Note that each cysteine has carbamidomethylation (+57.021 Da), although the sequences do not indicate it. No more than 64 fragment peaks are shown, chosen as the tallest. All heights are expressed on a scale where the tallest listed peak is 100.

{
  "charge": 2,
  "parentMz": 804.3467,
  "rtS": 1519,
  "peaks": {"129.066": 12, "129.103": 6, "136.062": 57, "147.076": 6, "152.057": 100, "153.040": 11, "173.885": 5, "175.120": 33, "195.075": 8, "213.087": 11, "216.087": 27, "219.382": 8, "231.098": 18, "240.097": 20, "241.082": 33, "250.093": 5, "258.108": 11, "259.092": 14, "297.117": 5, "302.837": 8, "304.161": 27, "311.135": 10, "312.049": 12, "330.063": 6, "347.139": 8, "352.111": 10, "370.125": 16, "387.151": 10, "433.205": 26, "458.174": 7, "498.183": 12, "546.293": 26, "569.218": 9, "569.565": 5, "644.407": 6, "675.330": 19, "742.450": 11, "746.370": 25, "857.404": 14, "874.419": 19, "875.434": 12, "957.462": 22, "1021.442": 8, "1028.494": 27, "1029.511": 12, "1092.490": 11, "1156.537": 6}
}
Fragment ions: 175.12 [y1], 304.16 [y2], 433.21 [y3], 546.29 [y4], 675.33 [y5], 746.37 [y6], 874.42 [y7], 1021.44 [y8], 1092.49 [y9], 259.09 [b2], 857.40 [y7-17], 957.46 [y8-64], 1028.49 [y9-64], 241.08 [b2-18], 370.13 [b3-18], 498.18 [b4-18], 569.22 [b5-18], 231.10 [a2], 347.14 [int. QAM(+15.99)], 387.15 [int. EEQ]
Ranked matches:
1. EEEQAM(+15.99)QAEIEER (confidence 0.99)
Mods: oxidation on M6; Elemental formula: C63H102N18O29S; Calculated mass: 1606.6781 Da; Precursor error: +0.5 ppm; Share of listed intensity explained: 49%; Bonds covered: 10 of 12; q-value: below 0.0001; Protein: DNA-binding protein (hns, B4EXS1); Position in protein: 42-54; Protein's organism: Proteus mirabilis; Residues whose order the peaks leave open: E3-Q4

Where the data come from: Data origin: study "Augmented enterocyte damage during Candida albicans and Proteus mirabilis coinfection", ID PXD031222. The study covers Candida albicans and Proteus mirabilis HI4320. Sample details: strain: HI4320; medium: KBM cell culture medium; treatment: none (unconditioned medium); time: 5 h. Proteolytic enzyme: trypsin. What were the spectra measured on? Q Exactive HF.